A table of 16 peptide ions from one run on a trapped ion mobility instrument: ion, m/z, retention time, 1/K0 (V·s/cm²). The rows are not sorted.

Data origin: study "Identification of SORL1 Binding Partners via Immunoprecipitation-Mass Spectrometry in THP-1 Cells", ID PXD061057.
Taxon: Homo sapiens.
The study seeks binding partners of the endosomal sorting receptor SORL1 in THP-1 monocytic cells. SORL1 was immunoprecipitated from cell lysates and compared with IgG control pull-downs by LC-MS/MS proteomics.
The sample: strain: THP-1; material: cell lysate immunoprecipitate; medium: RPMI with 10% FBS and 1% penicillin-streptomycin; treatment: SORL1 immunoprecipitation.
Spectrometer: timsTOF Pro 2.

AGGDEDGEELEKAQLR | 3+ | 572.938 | 13.4 min | 0.858
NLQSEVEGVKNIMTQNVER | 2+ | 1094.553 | 29.9 min | 1.261
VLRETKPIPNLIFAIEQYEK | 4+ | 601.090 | 35.8 min | 0.800
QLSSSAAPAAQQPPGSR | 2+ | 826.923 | 10.3 min | 1.027
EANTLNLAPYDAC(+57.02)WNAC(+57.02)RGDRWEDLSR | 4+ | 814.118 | 29.2 min | 0.998
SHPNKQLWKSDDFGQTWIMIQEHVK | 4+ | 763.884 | 30.4 min | 0.965
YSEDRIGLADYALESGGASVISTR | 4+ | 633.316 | 29.4 min | 0.894
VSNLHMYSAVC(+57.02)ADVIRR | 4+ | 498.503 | 21.1 min | 0.820
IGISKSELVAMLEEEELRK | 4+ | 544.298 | 32.2 min | 0.854
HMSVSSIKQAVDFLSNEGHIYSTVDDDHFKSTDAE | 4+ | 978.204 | 34.3 min | 1.053
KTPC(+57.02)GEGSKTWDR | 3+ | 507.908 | 6.3 min | 0.794
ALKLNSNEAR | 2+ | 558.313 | 7.8 min | 0.897
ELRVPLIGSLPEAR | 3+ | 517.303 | 31.4 min | 0.784
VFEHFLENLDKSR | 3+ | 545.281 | 24.8 min | 0.810
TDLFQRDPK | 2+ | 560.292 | 11.3 min | 0.892
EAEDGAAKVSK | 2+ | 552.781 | 2.7 min | 0.859